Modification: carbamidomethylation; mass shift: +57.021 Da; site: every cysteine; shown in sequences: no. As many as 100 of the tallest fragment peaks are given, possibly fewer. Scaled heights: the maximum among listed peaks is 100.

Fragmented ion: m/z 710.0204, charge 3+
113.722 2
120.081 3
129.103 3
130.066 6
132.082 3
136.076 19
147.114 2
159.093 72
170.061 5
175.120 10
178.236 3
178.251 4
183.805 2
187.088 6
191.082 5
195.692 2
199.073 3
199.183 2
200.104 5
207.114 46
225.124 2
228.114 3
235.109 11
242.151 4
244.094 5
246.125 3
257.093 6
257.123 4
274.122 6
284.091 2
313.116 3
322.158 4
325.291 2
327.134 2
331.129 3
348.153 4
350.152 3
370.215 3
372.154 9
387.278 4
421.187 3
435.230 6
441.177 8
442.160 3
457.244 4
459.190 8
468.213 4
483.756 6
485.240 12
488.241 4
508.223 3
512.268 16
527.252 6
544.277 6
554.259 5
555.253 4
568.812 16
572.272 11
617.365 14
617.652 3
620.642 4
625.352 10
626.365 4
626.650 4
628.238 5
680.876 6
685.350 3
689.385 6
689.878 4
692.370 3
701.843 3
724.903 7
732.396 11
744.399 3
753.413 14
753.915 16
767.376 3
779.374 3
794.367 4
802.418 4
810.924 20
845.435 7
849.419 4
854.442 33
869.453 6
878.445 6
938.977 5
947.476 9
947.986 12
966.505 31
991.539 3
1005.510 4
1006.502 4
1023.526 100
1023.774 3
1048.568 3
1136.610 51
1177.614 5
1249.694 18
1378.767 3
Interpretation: AYWSN(deam)GAQIIGPHDTEIVR
Match confidence: near certain
Modifications: deamidation on N5
Elemental formula: C95H142N26O30
Calculated monoisotopic mass: 2127.0385 Da
Cleavages seen: 15 of 18
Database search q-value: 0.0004
Protein: Phosphoglucomutase-2 (pgm-2, O45934)
Organism: Caenorhabditis elegans
Stretches of unproven order: A1-Y2, T15-E16, I17-V18
Interpreted peaks:
136.076  imm(Y)
159.093  imm(W)
175.120  y1
200.104  int AQ
207.114  a2
235.109  b2
242.151  int QI
244.094  int N(deam)GA
246.125  int WS-CO
274.122  int WS
322.158  int YW-CO
331.129  int SN(deam)GA
350.152  int YW
372.154  int N(deam)GAQ
387.278  y3
421.187  b3
435.230  y7(2+)
483.756  y8(2+)
508.223  b4
512.268  y9(2+)
568.812  y10(2+)
617.365  y5
625.352  y11(2+)
680.876  y12-NH3(2+)
689.385  y12(2+)
724.903  y13(2+)
732.396  y6
744.399  y14-H2O(2+)
753.413  y14(2+)
753.915  y14(2+)+i
802.418  y15-NH3(2+)
810.924  y15(2+)
845.435  y16-H2O(2+)
854.442  y16(2+)
869.453  y7
938.977  y17-NH3(2+)
947.476  y17(2+)
947.986  y17(2+)+i
966.505  y8
1005.510  y9-H2O
1006.502  y9-NH3
1023.526  y9
1136.610  y10
1249.694  y11

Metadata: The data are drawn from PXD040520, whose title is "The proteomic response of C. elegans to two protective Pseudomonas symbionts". Sample from Caenorhabditis elegans. Recorded for this sample: material: whole body; genotype: wild type; treatment: Pseudomonas lurida MYb11; time: 12 h post L4 (young adult); medium: peptone-free medium plates. Digestion protease: trypsin. Peptides were fragmented with HCD and the spectra were recorded on Orbitrap Fusion Lumos.